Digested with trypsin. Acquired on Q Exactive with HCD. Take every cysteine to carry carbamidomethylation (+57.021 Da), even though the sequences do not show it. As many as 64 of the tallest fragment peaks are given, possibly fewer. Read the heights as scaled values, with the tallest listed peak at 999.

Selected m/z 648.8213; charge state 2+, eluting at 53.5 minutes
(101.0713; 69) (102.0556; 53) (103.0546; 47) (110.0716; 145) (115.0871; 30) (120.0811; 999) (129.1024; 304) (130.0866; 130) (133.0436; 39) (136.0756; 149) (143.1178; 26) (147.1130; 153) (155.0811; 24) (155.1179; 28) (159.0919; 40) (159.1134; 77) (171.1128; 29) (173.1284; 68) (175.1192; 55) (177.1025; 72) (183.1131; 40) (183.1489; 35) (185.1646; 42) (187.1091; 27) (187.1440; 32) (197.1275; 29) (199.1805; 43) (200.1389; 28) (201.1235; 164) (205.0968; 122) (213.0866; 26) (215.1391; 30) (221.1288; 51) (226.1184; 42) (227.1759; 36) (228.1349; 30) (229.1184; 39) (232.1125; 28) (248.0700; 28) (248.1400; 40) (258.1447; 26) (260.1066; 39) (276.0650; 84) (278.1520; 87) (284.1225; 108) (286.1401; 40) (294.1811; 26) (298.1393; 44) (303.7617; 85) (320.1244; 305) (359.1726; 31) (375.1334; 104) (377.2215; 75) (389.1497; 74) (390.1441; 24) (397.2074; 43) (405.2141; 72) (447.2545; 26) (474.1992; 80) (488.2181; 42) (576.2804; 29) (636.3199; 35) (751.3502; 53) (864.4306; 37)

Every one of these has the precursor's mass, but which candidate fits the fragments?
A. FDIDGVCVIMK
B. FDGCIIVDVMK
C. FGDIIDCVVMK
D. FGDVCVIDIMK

C, FGDIIDCVVMK.

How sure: confident, 99%
Peak assignments: immonium F = 120.0811; y1-H2O = 129.1024; y1-NH3 = 130.0866; immonium C(cam) = 133.0436; y1 = 147.1130; a2 = 177.1025; II-CO internal = 199.1805; DI-CO internal = 201.1235; b2 = 205.0968; II internal = 227.1759; DI internal = 229.1184; CV-CO internal = 232.1125; DC-CO internal = 248.0700; CV internal = 260.1066; DC internal = 276.0650; y2 = 278.1520; GDI internal = 286.1401; b3 = 320.1244; CVV internal = 359.1726; DCV internal = 375.1334; y3 = 377.2215; IDC internal = 389.1497; DCVV internal = 474.1992; IDCV internal = 488.2181; y5 = 636.3199; y6 = 751.3502; y7 = 864.4306